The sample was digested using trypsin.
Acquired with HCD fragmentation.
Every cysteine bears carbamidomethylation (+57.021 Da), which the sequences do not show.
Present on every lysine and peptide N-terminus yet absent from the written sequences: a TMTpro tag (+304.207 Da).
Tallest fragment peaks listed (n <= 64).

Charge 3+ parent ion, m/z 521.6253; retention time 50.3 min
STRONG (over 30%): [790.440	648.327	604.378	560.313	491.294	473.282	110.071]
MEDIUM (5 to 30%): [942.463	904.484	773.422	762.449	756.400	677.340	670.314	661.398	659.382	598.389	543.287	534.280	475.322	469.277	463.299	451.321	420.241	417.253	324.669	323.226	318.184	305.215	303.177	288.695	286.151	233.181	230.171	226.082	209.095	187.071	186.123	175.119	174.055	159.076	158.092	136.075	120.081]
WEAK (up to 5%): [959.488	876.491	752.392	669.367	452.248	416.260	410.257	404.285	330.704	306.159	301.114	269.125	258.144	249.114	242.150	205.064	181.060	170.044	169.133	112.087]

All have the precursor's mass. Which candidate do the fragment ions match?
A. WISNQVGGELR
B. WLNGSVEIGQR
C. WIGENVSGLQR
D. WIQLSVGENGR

Candidate C. b and y ions matched to peaks: 5 for A, 6 for B, 13 for C and 4 for D.

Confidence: high
Fragment ions:
175.119,y1
303.177,y2
416.260,y3
473.282,y4
560.313,y5
659.382,y6
773.422,y7
959.488,y9
491.294,b1
604.378,b2
661.398,b3
790.440,b4
904.484,b5
158.092,y1-NH3
286.151,y2-NH3
543.287,y5-NH3
756.400,y7-NH3
942.463,y9-NH3
463.299,a1
762.449,a4
876.491,a5
159.076,int. GE-CO
187.071,int. GE
242.150,int. LQ
258.144,int. SGL
301.114,int. GEN
112.087,immonium R-NH3
305.215,intact tag